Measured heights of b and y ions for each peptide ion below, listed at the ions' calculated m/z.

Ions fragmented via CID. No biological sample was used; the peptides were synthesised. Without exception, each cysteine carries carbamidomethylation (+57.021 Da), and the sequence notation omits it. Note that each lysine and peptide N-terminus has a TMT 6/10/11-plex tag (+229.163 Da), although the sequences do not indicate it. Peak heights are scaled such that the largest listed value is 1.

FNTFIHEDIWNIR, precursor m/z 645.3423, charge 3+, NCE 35
#1 288.203  0.03 y2
#2 377.239  0.01 b1
#3 402.246  0.08 y3
#4 473.243  0.03 y7²⁺
#5 491.282  0.02 b2
#6 495.274  0.57 b6²⁺
#7 541.773  1.00 y8²⁺
#8 559.795  0.51 b7²⁺
#9 588.325  0.32 y4
#10 592.329  0.20 b3
#11 598.315  0.11 y9²⁺
#12 617.309  0.54 b8²⁺
#13 673.851  0.25 b9²⁺
#14 701.409  0.31 y5
#15 722.373  0.02 y11²⁺
#16 739.398  0.49 b4
#17 766.890  0.05 b10²⁺
#18 816.436  0.58 y6
#19 823.912  0.09 b11²⁺
#20 852.482  0.97 b5
#21 880.454  0.08 b12²⁺
#22 945.479  0.69 y7
#23 989.541  0.02 b6
#24 1082.538  0.24 y8
#25 1195.622  0.03 y9

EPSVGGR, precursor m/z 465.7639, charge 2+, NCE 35
#1 175.119  0.09 y1
#2 238.135  0.01 y5²⁺
#3 286.661  0.01 y6²⁺
#4 289.162  0.01 y3
#5 359.213  0.46 b1
#6 388.230  0.11 y4
#7 456.266  1.00 b2
#8 475.262  0.01 y5
#9 543.298  0.09 b3
#10 572.315  0.67 y6
#11 642.366  0.18 b4
#12 699.387  0.10 b5
#13 756.409  0.15 b6

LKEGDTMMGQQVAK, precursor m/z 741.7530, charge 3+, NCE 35
#1 343.254  0.03 b1
#2 350.760  0.03 b2²⁺
#3 376.276  0.27 y1
#4 401.753  0.03 y5²⁺
#5 415.281  0.14 b3²⁺
#6 443.792  0.02 b4²⁺
#7 447.313  0.64 y2
#8 501.305  0.94 b5²⁺
#9 546.381  0.47 y3
#10 551.829  0.10 b6²⁺
#11 611.828  0.02 y9²⁺
#12 617.349  0.38 b7²⁺
#13 669.341  0.12 y10²⁺
#14 674.440  0.29 y4
#15 682.870  0.61 b8²⁺
#16 697.852  0.06 y11²⁺
#17 700.512  0.05 b2
#18 711.380  0.31 b9²⁺
#19 762.373  0.03 y12²⁺
#20 775.410  0.55 b10²⁺
#21 802.498  0.06 y5
#22 829.555  0.05 b3
#23 839.439  1.00 b11²⁺
#24 859.520  0.33 y6
#25 888.973  0.40 b12²⁺
#26 924.492  0.25 b13²⁺
#27 941.002  0.06 y13²⁺
#28 990.560  0.10 y7
#29 1001.603  0.13 b5
#30 1102.651  0.03 b6
#31 1121.601  0.03 y8
#32 1222.649  0.20 y9
#33 1233.691  0.08 b7
#34 1364.732  0.04 b8
#35 1394.697  0.02 y11
#36 1421.753  0.03 b9
#37 1523.740  0.01 y12
#38 1549.812  0.02 b10

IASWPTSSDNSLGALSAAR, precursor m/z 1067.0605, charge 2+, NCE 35
#1 343.254  0.10 b1
#2 404.225  0.02 y4
#3 414.291  0.17 b2
#4 501.323  0.28 b3
#5 517.309  0.02 y5
#6 588.346  0.02 y6
#7 645.368  0.07 y7
#8 687.403  0.27 b4
#9 723.863  0.02 y15²⁺
#10 758.452  0.05 y8
#11 784.456  0.01 b5
#12 816.902  0.03 y16²⁺
#13 845.484  0.05 y9
#14 860.418  0.01 y17²⁺
#15 885.503  0.06 b6
#16 895.937  0.01 y18²⁺
#17 959.527  0.57 y10
#18 972.535  0.05 b7
#19 1074.554  0.03 y11
#20 1161.586  0.07 y12
#21 1174.594  0.29 b9
#22 1248.618  0.10 y13
#23 1288.637  0.03 b10
#24 1349.666  0.06 y14
#25 1375.669  0.03 b11
#26 1446.718  1.00 y15
#27 1488.753  0.03 b12
#28 1545.775  0.02 b13
#29 1616.812  0.03 b14
#30 1632.798  0.12 y16
#31 1719.830  0.14 y17
#32 1729.896  0.03 b15
#33 1790.867  0.15 y18
#34 1959.002  0.03 b18

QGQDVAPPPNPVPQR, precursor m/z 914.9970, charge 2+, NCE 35
#1 358.229  0.06 b1
#2 400.230  0.08 y3
#3 415.250  0.03 b2
#4 543.309  0.07 b3
#5 586.333  0.03 y11²⁺
#6 596.352  0.11 y5
#7 658.336  0.67 b4
#8 710.394  0.01 y6
#9 757.404  0.36 b5
#10 807.447  0.05 y7
#11 828.441  0.89 b6
#12 904.500  0.08 y8
#13 925.494  0.05 b7
#14 1001.553  1.00 y9
#15 1022.547  0.01 b8
#16 1072.590  0.27 y10
#17 1171.658  0.44 y11
#18 1233.642  0.08 b10
#19 1286.685  0.08 y12
#20 1414.744  0.02 y13
#21 1429.764  0.10 b12
#22 1471.765  0.12 y14
#23 1654.875  0.03 b14

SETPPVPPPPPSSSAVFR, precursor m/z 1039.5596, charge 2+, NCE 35
#1 446.245  0.10 b2
#2 474.251  0.01 y9²⁺
#3 522.777  0.03 y10²⁺
#4 547.292  0.24 b3
#5 571.304  0.02 y11²⁺
#6 619.830  0.07 y12²⁺
#7 644.345  0.01 b4
#8 741.398  0.02 b5
#9 766.417  0.21 y15²⁺
#10 840.466  0.62 b6
#11 850.442  0.02 y8
#12 937.519  0.03 b7
#13 947.495  0.05 y9
#14 1044.547  0.03 y10
#15 1141.600  0.10 y11
#16 1238.653  1.00 y12
#17 1337.721  0.01 y13
#18 1434.774  0.06 y14
#19 1531.827  0.24 y15
#20 1632.874  0.04 y16

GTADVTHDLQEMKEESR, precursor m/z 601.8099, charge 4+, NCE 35
#1 262.151  0.20 y2
#2 379.864  0.01 y7³⁺
#3 388.239  0.02 b2
#4 391.194  0.05 y3
#5 439.251  0.03 y5²⁺
#6 456.243  0.09 b7²⁺
#7 459.276  0.04 b3
#8 504.771  0.12 y6²⁺
#9 513.756  0.49 b8²⁺
#10 520.236  0.03 y4
#11 544.273  0.90 y11³⁺
#12 569.292  0.16 y7²⁺
#13 570.298  0.18 b9²⁺
#14 574.303  0.94 b4
#15 577.956  0.20 y12³⁺
#16 610.979  0.16 y13³⁺
#17 629.001  0.07 b13³⁺
#18 633.321  0.21 y8²⁺
#19 634.328  0.11 b10²⁺
#20 649.321  0.02 y14³⁺
#21 672.015  0.13 b14³⁺
#22 673.372  0.20 b5
#23 689.864  0.57 y9²⁺
#24 698.849  0.07 b11²⁺
#25 706.683  0.02 y16³⁺
#26 715.030  0.39 b15³⁺
#27 744.040  0.05 b16³⁺
#28 747.377  1.00 y10²⁺
#29 764.369  0.01 b12²⁺
#30 774.419  0.26 b6
#31 815.906  0.51 y11²⁺
#32 866.430  0.13 y12²⁺
#33 877.494  0.01 y5
#34 915.964  0.01 y13²⁺
#35 973.478  0.01 y14²⁺

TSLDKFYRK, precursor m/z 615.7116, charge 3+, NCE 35
#1 331.218  0.02 b1
#2 376.276  0.11 y1
#3 418.250  0.01 b2
#4 421.758  0.02 y4²⁺
#5 502.313  0.01 b5²⁺
#6 531.334  0.02 b3
#7 575.847  0.01 b6²⁺
#8 600.387  1.00 y5²⁺
#9 646.361  0.41 b4
#10 657.900  0.03 y6²⁺
#11 714.442  0.10 y7²⁺
#12 735.429  0.14 b8²⁺
#13 757.958  0.08 y8²⁺
#14 842.509  0.01 y4

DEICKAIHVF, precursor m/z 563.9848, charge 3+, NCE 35
#1 265.155  0.03 y2
#2 345.197  0.01 b1
#3 402.214  0.05 y3
#4 474.240  0.01 b2
#5 515.298  0.09 y4
#6 552.810  0.08 b5²⁺
#7 587.324  0.03 b3
#8 588.328  0.33 b6²⁺
#9 608.857  0.01 y8²⁺
#10 644.870  1.00 b7²⁺
#11 713.400  0.21 b8²⁺